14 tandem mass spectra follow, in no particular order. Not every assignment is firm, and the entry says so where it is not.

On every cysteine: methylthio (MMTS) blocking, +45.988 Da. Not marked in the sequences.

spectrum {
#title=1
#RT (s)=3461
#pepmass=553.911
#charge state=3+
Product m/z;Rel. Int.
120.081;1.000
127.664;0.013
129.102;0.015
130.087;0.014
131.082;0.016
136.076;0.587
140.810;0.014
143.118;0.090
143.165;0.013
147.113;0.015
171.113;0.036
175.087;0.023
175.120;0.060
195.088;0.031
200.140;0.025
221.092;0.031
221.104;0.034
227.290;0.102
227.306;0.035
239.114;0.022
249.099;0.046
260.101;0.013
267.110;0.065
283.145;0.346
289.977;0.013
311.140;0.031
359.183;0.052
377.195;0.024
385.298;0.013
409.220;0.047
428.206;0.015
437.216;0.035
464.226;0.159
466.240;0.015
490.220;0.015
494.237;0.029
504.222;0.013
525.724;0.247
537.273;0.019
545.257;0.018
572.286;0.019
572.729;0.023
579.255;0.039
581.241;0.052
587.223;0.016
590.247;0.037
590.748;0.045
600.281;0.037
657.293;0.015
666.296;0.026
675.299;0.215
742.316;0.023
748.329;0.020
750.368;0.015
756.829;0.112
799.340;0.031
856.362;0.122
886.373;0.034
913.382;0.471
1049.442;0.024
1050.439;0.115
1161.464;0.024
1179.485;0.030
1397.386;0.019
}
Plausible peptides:
#1 FYGIEHGGGYDSW[Oxidation]R | 90%
Bonds covered: 12 of 13
Fragment assignments: y1 (175.120), y2 (377.195), y3 (464.226), y4 (579.255), y5 (742.316), y6 (799.340), y7 (856.362), y8 (913.382), y9 (1050.439), y9++ (525.724), y10 (1179.485), y10++ (590.247), y12++ (675.299), y13++ (756.829), b2 (311.140), y2-H2O (359.183), y10-H2O (1161.464), y10-H2O++ (581.241), y12-H2O++ (666.296), a2 (283.145), int(GI-CO) (143.118), int(GI) (171.113), int(HG) (195.088), int(YG) (221.092), int(EH-CO) (239.114), int(EH-H2O) (249.099), int(EH) (267.110), int(GIEH) (437.216), imm F (120.081), imm Y (136.076), y10++ isotope (590.748)

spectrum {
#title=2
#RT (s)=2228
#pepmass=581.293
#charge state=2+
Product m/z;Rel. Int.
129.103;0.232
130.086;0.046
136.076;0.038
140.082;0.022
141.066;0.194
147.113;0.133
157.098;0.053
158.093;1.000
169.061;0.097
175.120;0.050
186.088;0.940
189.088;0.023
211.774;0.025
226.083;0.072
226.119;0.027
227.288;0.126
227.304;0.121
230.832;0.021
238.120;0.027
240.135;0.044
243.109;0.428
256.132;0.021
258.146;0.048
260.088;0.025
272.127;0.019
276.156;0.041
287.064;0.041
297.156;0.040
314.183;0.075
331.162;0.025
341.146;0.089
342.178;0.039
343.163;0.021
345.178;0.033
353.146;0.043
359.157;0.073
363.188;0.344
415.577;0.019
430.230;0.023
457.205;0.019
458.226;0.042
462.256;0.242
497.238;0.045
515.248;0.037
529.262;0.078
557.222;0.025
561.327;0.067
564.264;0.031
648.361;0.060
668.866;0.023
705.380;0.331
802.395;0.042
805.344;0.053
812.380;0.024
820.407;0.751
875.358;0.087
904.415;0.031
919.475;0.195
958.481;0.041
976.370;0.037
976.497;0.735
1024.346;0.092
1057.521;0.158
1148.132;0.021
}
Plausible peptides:
#1 NAGVN[Deamidated]GSVVSEK | 99%
Bonds covered: 10 of 11
Fragment assignments: y1 (147.113), y2 (276.156), y3 (363.188), y4 (462.256), y5 (561.327), y6 (648.361), y7 (705.380), y8 (820.407), y9 (919.475), y10 (976.497), b2 (186.088), b3 (243.109), b4 (342.178), b5 (457.205), y1-H2O (129.103), y1-NH3 (130.086), y2-H2O (258.146), y3-H2O (345.178), y8-H2O (802.395), y10-H2O (958.481), b2-NH3 (169.061), b3-NH3 (226.083), a2 (158.093), a4 (314.183), int(GV) (157.098), int(N[Deamidated]GS) (260.088), int(GVN[Deamidated]) (272.127), int(AGVN[Deamidated]) (343.163), int(VN[Deamidated]GS) (359.157)

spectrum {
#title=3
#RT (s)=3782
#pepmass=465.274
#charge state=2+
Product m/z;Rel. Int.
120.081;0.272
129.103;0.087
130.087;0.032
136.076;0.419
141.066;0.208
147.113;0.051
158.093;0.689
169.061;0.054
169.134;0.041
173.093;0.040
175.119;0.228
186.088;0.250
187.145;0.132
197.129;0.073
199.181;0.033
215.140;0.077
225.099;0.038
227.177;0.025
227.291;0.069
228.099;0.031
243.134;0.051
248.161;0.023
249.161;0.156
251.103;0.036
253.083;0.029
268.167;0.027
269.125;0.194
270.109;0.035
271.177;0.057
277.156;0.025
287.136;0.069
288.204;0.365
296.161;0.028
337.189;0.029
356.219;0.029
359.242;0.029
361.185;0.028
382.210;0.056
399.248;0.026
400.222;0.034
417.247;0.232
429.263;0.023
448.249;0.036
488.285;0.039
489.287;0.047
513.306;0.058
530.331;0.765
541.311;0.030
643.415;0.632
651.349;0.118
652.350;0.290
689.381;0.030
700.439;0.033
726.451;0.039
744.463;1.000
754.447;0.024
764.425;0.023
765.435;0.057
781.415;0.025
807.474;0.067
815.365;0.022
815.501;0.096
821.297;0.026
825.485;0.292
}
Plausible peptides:
#1 SQALLELR | 90%
#2 SAQLLELR | 5%
Bonds covered: 5 of 7
Peptide ends: one end was not made by the enzyme
Fragment assignments for the first candidate: y1 (175.119), y2 (288.204), y3 (417.247), y4 (530.331), y5 (643.415), b3 (287.136), b4 (400.222), b5 (513.306), y1-NH3 (158.093), y2-NH3 (271.177), y7-NH3 (825.485), b3-H2O (269.125), b3-NH3 (270.109), b4-H2O (382.210), int(LL-CO) (199.181), int(LE-CO) (215.140), int(LL) (227.177), int(LE) (243.134), int(LLE) (356.219)

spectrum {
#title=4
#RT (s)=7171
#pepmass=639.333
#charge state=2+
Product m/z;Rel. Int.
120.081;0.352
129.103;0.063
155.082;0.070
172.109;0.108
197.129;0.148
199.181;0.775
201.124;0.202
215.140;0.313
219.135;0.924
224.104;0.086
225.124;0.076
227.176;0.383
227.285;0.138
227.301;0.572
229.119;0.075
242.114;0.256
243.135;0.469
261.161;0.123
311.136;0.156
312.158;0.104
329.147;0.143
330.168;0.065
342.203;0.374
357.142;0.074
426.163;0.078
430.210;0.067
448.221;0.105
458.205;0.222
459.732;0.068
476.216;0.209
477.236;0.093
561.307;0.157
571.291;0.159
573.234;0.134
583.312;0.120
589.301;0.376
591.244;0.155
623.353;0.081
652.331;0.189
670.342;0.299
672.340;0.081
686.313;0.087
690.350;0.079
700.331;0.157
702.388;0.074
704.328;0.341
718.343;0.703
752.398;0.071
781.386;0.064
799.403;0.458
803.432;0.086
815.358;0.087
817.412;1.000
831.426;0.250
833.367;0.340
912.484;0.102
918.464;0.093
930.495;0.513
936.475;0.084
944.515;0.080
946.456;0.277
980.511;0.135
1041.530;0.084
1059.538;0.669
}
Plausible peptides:
#1 LLDPGSSFLELS | 99%
Bonds covered: 7 of 11
Protein: Methylcrotonoyl-CoA carboxylase beta chain, mitochondrial (MCCB, Q9LDD8)
Taxon: Arabidopsis thaliana
Peptide ends: one end was not made by the enzyme
Fragment assignments: y2 (219.135), y9 (936.475), b2 (227.176), b3 (342.203), b6 (583.312), b7 (670.342), b8 (817.412), b9 (930.495), b10 (1059.538), y2-H2O (201.124), y3-H2O (330.168), y9-H2O (918.464), b7-H2O (652.331), b8-H2O (799.403), b9-H2O (912.484), b10-H2O (1041.530), a2 (199.181), int(PG) (155.082), int(LE-CO) (215.140), int(PGS-H2O) (224.104), int(LE-H2O) (225.124), int(LD) (229.119), int(PGS) (242.114), int(LE) (243.135), int(FL) (261.161), int(PGSS) (329.147), int(DPGS) (357.142), int(PGSSF) (476.216), int(SFLE) (477.236), int(PGSSFL) (589.301), imm F (120.081)

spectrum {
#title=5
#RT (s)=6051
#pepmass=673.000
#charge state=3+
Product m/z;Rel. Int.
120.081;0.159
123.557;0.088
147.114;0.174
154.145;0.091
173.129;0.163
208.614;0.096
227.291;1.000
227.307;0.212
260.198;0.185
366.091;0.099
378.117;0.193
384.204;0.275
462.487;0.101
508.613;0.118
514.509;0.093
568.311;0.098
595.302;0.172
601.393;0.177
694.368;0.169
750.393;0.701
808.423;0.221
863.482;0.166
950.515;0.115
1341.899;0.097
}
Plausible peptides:
#1 VFHPNVNSN[Deamidated]GSICLDILK | 85%
Bonds covered: 10 of 17
Protein: Ubiquitin-conjugating enzyme E2 28 (UBC28, Q94F47)
Taxon: Arabidopsis thaliana
Fragment assignments: y1 (147.114), y2 (260.198), y5 (601.393), y6 (750.393), y7 (863.482), y8 (950.515), b3 (384.204), b5 (595.302), b6 (694.368), b7 (808.423), int(CLD) (378.117), imm F (120.081)

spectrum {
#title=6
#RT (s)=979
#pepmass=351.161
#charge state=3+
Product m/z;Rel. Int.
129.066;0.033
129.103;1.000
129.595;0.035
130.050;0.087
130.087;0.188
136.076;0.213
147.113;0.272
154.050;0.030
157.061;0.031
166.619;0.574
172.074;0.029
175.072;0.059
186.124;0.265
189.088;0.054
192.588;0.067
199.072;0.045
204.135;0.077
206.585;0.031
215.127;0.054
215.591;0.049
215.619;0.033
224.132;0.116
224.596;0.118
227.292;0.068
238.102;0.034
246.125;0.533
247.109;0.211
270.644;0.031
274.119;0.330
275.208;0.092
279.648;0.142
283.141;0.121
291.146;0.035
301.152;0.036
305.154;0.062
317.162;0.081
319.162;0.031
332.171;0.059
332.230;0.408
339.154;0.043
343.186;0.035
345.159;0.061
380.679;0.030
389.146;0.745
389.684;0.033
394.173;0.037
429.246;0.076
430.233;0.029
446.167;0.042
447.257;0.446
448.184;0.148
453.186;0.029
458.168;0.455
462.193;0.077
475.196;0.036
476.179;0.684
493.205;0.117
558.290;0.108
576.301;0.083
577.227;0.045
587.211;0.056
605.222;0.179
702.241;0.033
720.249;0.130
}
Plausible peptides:
#1 QYD[Dehydrated]SEDGKK | 80%
Fragment assignments: y1 (147.113), y2 (275.208), y3 (332.230), y3++ (166.619), y4 (447.257), y4++ (224.132), y5 (576.301), y6++ (332.171), y7++ (380.679), b3 (389.146), b4 (476.179), b5 (605.222), b6 (720.249), b8++ (453.186), y1-H2O (129.103), y1-NH3 (130.087), y2-NH3++ (129.595), y4-H2O (429.246), y4-NH3 (430.233), y4-H2O++ (215.127), y4-NH3++ (215.619), y5-H2O (558.290), y5-H2O++ (279.648), b2-H2O (274.119), b4-H2O (458.168), b5-H2O (587.211), b6-H2O (702.241), a4 (448.184), a5 (577.227), prec-H2O+++ (345.159), int(GK) (186.124), int(DGK) (301.152), imm Y (136.076)

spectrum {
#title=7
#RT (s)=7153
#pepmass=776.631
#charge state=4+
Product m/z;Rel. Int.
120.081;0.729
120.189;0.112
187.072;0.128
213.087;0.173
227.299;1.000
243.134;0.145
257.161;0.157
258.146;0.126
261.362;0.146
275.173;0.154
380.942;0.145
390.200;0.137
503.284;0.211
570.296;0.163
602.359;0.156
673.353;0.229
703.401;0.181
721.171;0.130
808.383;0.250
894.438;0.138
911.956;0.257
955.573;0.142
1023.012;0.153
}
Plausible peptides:
#1 LPDIMLGQTFIEEYADHDDPVTVIDQK at M+1 | 90%
Bonds covered: 7 of 26
Fragment assignments: y2 (275.173), y3 (390.200), y4 (503.284), y5 (602.359), y6 (703.401), y14++ (808.383), b5 (570.296), y2-H2O (257.161), y2-NH3 (258.146), int(AD) (187.072), int(PD) (213.087), int(IE) (243.134), imm F (120.081)

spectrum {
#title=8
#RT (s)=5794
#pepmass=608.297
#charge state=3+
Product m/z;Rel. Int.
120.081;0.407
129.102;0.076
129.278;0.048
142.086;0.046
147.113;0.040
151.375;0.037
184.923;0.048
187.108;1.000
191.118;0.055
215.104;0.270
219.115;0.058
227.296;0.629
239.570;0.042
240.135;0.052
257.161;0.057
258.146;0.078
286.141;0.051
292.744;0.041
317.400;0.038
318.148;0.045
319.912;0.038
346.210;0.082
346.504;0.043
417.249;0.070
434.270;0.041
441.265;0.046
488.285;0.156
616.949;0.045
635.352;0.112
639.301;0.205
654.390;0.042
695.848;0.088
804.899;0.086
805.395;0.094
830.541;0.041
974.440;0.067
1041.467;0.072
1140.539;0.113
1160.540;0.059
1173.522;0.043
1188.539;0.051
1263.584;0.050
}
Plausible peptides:
#1 DVAFLHN[Deamidated]DQFFAAAQK | 60%
#2 DVAFLHNDQ[Deamidated]FFAAAQK | 35%
Fragment assignments for the first candidate: y1 (147.113), y3 (346.210), y4 (417.249), y5 (488.285), y6 (635.352), y10 (1140.539), y11++ (639.301), y12++ (695.848), y14++ (804.899), b2 (215.104), b3 (286.141), b9 (1041.467), b10 (1188.539), y1-H2O (129.102), y2-H2O (257.161), a2 (187.108), a3 (258.146), a10 (1160.540), int(AF-CO) (191.118), int(AF) (219.115), imm F (120.081), y14++ isotope (805.395)

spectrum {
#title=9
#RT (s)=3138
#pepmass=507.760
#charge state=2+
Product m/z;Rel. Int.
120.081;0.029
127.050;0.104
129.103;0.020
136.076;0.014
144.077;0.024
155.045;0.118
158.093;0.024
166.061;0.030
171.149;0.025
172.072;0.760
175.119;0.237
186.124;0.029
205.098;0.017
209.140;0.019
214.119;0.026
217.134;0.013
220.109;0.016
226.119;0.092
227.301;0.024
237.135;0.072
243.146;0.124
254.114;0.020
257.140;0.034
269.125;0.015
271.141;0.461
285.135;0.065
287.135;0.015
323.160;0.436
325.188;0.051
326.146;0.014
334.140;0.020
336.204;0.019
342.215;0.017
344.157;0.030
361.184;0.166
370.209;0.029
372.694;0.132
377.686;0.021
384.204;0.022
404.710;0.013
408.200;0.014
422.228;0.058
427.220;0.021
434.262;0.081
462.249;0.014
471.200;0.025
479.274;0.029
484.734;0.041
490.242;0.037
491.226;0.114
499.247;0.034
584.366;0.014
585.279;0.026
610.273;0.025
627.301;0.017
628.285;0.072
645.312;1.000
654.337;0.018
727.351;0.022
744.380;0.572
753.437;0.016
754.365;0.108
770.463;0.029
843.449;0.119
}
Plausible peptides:
#1 GNVVHFGER | 99%
Bonds covered: 5 of 8
Peptide ends: one end was not made by the enzyme
Fragment assignments: y1 (175.119), y3 (361.184), y5 (645.312), y5++ (323.160), y6 (744.380), y6++ (372.694), y7 (843.449), y7++ (422.228), b2 (172.072), b3 (271.141), b4 (370.209), b6 (654.337), y1-NH3 (158.093), y2-NH3 (287.135), y3-NH3 (344.157), y4-NH3 (491.226), y5-H2O (627.301), y5-NH3 (628.285), y6-NH3 (727.351), b2-NH3 (155.045), b3-NH3 (254.114), b5-NH3 (490.242), a2 (144.077), a3 (243.146), a4 (342.215), prec-NH3++ (499.247), int(NV-CO) (186.124), int(FG) (205.098), int(VH-CO) (209.140), int(NV) (214.119), int(VH) (237.135), int(HF-CO) (257.140), int(HF) (285.135), int(FGE) (334.140), int(VVH) (336.204), int(VHF) (384.204), int(HFGE) (471.200), imm F (120.081)

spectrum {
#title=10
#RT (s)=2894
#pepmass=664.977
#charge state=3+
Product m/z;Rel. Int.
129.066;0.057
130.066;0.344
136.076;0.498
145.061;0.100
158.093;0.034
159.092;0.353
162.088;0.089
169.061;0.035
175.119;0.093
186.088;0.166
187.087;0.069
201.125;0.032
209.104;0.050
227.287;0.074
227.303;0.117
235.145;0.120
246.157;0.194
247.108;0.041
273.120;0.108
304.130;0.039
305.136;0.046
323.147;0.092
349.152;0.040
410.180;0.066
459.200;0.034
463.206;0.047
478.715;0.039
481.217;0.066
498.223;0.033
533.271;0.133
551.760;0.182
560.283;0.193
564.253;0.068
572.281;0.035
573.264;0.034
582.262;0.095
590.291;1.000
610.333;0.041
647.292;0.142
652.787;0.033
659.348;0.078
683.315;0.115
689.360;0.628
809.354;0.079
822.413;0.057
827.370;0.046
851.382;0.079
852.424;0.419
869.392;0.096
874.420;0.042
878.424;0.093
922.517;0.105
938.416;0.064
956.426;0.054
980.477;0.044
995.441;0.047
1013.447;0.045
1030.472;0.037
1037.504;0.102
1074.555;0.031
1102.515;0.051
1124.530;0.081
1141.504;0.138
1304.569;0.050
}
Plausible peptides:
#1 NAHSATTWSGQYVGGTEAR | 75%
Fragment assignments: y1 (175.119), y2 (246.157), y5 (533.271), y6 (590.291), y7 (689.360), y8 (852.424), y9 (980.477), y10 (1037.504), y11 (1124.530), b2 (186.088), b3 (323.147), b4 (410.180), b5 (481.217), b6 (582.262), b7 (683.315), b8 (869.392), b9 (956.426), b9++ (478.715), b10 (1013.447), b11 (1141.504), b12 (1304.569), b12++ (652.787), y6-H2O (572.281), y6-NH3 (573.264), y12-NH3++ (647.292), b2-NH3 (169.061), b3-H2O (305.136), b5-H2O (463.206), b6-H2O (564.253), b8-H2O (851.382), b9-H2O (938.416), b10-H2O (995.441), b10-H2O++ (498.223), a2 (158.093), int(SG) (145.061), int(AH) (209.104), int(SGQ) (273.120), int(GQY) (349.152), int(WSGQ) (459.200), imm Y (136.076), imm W (159.092)

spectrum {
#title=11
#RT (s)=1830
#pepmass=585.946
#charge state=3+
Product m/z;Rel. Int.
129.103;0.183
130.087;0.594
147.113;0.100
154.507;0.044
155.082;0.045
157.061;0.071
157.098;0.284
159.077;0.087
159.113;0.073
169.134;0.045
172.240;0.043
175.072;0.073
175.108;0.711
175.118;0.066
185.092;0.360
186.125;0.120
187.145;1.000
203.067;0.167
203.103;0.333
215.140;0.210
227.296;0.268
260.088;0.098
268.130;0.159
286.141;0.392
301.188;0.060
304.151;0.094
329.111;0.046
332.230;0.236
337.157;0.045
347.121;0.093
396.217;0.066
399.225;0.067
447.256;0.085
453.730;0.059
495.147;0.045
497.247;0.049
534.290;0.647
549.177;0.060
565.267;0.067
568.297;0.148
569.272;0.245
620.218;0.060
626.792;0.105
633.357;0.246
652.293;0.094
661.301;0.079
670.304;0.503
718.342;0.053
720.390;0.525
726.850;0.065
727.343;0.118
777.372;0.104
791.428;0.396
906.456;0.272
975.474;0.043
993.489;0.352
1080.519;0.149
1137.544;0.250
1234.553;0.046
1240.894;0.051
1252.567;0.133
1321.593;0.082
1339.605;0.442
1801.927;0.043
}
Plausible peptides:
#1 TTTISDGSSDASVSDGKK | 99%
Bonds covered: 15 of 17
Peptide ends: one end was not made by the enzyme
Fragment assignments: y1 (147.113), y3 (332.230), y4 (447.256), y5 (534.290), y6 (633.357), y7 (720.390), y8 (791.428), y8++ (396.217), y9 (906.456), y9++ (453.730), y10 (993.489), y10++ (497.247), y11 (1080.519), y12 (1137.544), y12++ (569.272), y13 (1252.567), y13++ (626.792), y14 (1339.605), y14++ (670.304), y15++ (726.850), y16++ (777.372), b2 (203.103), b3 (304.151), y1-H2O (129.103), y1-NH3 (130.087), y10-H2O (975.474), y13-H2O (1234.553), y14-H2O (1321.593), y14-H2O++ (661.301), b2-H2O (185.092), b3-H2O (286.141), b4-H2O (399.225), a2 (175.108), int(SS-H2O) (157.061), int(AS) (159.077), int(SS) (175.072), int(GK) (186.125), int(TI-CO) (187.145), int(SD) (203.067), int(TI) (215.140), int(SDG) (260.088), int(SDGS) (347.121)

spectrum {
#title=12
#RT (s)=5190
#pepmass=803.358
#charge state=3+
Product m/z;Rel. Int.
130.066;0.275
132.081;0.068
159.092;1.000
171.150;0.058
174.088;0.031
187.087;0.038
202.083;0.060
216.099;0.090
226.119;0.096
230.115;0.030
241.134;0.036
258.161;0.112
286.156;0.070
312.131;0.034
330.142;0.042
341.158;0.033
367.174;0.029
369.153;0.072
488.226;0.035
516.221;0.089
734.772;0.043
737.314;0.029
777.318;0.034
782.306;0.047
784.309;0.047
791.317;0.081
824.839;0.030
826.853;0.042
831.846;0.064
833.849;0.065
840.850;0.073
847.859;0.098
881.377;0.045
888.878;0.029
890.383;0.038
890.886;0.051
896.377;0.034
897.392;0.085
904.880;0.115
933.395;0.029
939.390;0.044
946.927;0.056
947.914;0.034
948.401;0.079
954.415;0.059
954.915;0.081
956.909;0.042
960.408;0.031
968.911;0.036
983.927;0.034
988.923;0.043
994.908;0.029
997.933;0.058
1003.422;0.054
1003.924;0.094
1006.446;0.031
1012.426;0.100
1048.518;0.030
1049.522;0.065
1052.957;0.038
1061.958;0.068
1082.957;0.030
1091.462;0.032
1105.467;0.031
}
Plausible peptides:
#1 NSESNGDGKAYQNNGHGNTEAKN at M+2 | 45%
#2 NSESNGDGKAYQNN[Deamidated]GHGNTEAKN at M+1 | 5%
Fragment assignments for the first candidate: y7++ (367.174), b2 (202.083), b10 (960.408), b11-H2O (1105.467), a2 (174.088)

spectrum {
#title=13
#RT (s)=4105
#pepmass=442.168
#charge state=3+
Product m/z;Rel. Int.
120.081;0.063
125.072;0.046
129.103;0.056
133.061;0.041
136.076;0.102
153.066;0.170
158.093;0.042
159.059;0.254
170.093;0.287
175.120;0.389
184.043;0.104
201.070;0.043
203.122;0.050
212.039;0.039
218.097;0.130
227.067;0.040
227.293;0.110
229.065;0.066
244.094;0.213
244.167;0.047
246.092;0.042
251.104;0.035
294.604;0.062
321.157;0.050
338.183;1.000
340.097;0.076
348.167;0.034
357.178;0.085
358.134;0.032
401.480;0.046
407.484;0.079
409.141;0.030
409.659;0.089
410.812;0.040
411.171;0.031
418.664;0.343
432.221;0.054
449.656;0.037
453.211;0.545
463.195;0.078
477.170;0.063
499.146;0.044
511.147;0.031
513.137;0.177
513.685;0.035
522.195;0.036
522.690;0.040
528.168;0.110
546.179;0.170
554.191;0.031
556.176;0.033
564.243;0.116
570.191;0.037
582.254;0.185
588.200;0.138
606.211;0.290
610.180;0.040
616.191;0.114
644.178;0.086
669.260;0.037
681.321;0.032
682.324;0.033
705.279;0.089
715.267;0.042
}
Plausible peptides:
#1 NMQDMVEDYR with an aluminium ion in place of three protons (+23.958 Da); the site is not settled | 90%
Protein: Keratin, type II cytoskeletal 1 (KRT1, P04264)
Taxon: Homo sapiens
Fragment assignments: y1 (175.120), y2 (338.183), y3 (453.211), y4 (582.254), y5 (681.321), b2 (246.092), b4 (513.137), b5 (644.178), y1-NH3 (158.093), y2-NH3 (321.157), y4-H2O (564.243), b2-NH3 (229.065), a2 (218.097), int(D[Cation:Al]MVE) (499.146), imm Y (136.076)

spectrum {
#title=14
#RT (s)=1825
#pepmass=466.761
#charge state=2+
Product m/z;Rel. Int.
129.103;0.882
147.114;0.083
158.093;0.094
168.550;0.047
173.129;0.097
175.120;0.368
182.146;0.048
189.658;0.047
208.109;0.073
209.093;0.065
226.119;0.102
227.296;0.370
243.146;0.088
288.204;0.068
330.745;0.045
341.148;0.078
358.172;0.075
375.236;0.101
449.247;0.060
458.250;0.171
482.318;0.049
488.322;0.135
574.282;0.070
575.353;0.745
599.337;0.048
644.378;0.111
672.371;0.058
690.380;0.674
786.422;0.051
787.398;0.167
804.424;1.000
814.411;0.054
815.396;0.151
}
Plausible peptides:
#1 KNN[Deamidated]SLSLR | 50%
#2 KNN[Deamidated]SISLR | 50%
Fragment assignments for the first candidate: y1 (175.120), y2 (288.204), y3 (375.236), y4 (488.322), y5 (575.353), y6 (690.380), y7 (804.424), b2 (243.146), b3 (358.172), y1-NH3 (158.093), y6-H2O (672.371), y7-NH3 (787.398), b2-NH3 (226.119), b3-NH3 (341.148), prec-NH3++ (458.250)

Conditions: The specimen is from Arabidopsis thaliana. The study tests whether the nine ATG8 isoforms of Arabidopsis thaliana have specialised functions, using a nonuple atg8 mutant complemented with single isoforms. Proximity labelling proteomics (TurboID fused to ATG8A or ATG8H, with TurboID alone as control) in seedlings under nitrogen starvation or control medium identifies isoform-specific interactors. The sample: strain: Col-0; material: seedlings, 7-day-old; extract: streptavidin pull-down of biotinylated proteins, on-bead trypsin digest. Cleavage enzyme: trypsin. Instrument = Orbitrap Exploris 480; fragmentation = HCD.